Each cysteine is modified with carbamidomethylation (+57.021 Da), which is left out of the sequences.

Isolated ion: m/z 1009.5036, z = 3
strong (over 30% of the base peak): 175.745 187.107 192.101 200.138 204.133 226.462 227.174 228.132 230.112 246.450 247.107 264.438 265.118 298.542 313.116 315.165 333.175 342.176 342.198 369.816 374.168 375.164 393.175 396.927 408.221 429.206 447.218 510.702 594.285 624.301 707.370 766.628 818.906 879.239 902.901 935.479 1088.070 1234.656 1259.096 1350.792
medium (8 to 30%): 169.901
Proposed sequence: YTQVFDDKHGFINNLSVLDLLFNEGK, probability 90%
Chemical formula: C139H208N34O42
Mass error: -9.8 ppm
Cleavages seen: 9 of 25
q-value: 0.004
Source protein: WbqC-like protein family protein (Fjoh_0207, A5FNG8)
Position in protein: 167-192
Species: Flavobacterium johnsoniae
Measured neutral mass: 3025.489 Da
Marked peaks:
m/z 204.133: y2
m/z 333.175: y3
m/z 447.218: y4
m/z 594.285: y5
m/z 707.370: y6
m/z 935.479: y8
m/z 1234.656: y11
m/z 265.118: b2
m/z 393.175: b3
m/z 187.107: y2-NH3
m/z 315.165: y3-H2O
m/z 429.206: y4-H2O
m/z 247.107: b2-H2O
m/z 375.164: b3-H2O
m/z 200.138: int. QV-CO
m/z 227.174: int. LL
m/z 228.132: int. QV
m/z 230.112: int. TQ
m/z 342.176: int. INN
m/z 342.198: int. LDL

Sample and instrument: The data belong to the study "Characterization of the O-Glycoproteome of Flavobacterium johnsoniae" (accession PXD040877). Sampled organism(s): Flavobacterium johnsoniae UW101. Digestion was done with trypsin. Acquisition instrument: Orbitrap Fusion Lumos.